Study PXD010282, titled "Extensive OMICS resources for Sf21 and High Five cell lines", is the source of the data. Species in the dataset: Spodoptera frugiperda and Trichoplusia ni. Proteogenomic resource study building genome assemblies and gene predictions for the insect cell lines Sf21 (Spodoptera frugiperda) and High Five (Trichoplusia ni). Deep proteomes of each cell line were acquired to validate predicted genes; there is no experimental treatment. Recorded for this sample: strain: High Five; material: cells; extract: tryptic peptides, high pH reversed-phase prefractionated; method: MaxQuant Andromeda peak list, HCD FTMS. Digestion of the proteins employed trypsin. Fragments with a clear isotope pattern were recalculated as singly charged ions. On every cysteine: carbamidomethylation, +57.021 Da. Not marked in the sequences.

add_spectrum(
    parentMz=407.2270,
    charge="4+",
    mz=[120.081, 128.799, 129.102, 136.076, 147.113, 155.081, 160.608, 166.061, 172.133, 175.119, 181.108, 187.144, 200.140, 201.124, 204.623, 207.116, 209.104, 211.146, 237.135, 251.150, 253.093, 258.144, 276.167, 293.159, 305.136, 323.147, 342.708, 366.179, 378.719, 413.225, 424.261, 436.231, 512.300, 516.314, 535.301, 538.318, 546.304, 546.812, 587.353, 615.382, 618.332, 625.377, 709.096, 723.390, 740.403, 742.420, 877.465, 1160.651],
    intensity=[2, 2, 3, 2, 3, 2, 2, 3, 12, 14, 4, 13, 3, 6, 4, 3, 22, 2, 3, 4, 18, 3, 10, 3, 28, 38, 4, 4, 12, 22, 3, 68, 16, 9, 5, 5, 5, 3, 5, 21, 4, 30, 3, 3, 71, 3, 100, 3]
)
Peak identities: y1 +R = 175.119, y2 +T = 276.167, y3 +H = 413.225, y3 2+ = 207.116, y4 +V = 512.300, y5 +I = 625.377, y6 +D = 740.403, y7 +H = 877.465, y7 3+ = 293.159, y9 2+ +TL = 546.304, b2 +HA = 209.104, b3 +N = 323.147, b4 +I = 436.231, b5 +V = 535.301, b3-H2O = 305.136, b6-H2O = 618.332, a2 = 181.108, internal-VT = 201.124, internal-VH = 237.135, internal-LH = 251.150, internal-HD = 253.093, internal-LHD = 366.179
Potential peptides:
#1 HANIVTLHDIVHTR [99%]
Error: -0.5 ppm; Share of listed intensity explained: 78%; Bond coverage: 11 of 13; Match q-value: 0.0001